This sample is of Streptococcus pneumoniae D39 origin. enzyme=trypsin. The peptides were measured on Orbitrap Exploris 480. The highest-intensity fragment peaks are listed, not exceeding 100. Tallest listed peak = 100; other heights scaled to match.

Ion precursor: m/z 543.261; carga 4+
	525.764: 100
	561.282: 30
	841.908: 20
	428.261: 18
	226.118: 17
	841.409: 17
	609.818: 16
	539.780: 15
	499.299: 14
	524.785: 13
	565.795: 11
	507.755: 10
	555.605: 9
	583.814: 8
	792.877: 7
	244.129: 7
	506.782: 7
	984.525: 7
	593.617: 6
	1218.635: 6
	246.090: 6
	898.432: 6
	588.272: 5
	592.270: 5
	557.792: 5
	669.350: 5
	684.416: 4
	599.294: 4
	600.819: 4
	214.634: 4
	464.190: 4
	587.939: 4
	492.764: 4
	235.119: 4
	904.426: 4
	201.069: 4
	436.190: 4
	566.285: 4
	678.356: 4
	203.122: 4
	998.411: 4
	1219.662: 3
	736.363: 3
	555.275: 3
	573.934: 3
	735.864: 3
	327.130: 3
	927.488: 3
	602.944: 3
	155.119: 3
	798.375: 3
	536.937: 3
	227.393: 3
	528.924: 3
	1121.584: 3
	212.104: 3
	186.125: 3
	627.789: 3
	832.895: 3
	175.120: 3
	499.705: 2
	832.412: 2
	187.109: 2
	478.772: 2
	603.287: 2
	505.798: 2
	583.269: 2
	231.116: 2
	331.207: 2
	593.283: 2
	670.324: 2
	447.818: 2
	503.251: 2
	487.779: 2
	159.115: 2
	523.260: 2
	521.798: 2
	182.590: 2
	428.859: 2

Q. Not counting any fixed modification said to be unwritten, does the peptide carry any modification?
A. No, none.

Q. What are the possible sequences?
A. GSVMNPNDHPHGGGEGKAPVGR
Confidence: 0.99

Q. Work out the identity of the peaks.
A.
175.120 y1
331.207 y3
428.261 y4
214.634 y4++
499.299 y5
684.416 y7
927.488 y10
984.525 y11
492.764 y11++
1121.584 y12
1218.635 y13
609.818 y13++
678.356 y14++
735.864 y15++
792.877 y16++
528.924 y16+++
841.409 y17++
561.282 y17+++
898.432 y18++
599.294 y18+++
244.129 b3
600.819 y13-H2O++
669.350 y14-H2O++
832.412 y17-H2O++
832.895 y17-NH3++
226.118 b3-H2O
327.130 internal PND
464.190 internal PNDH
736.363 y15++ M+1
841.908 y17++ M+1

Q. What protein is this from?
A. Large ribosomal subunit protein uL2 (rplB, Q04MN3), residues 222 to 243.

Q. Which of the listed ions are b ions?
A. b3.

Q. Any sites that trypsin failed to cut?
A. 1 in total, after K17.

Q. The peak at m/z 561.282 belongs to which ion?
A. At m/z 561.282: y17+++, corresponding to the last 17 residues (PNDHPHGGGEGKAPVGR), charge 3+.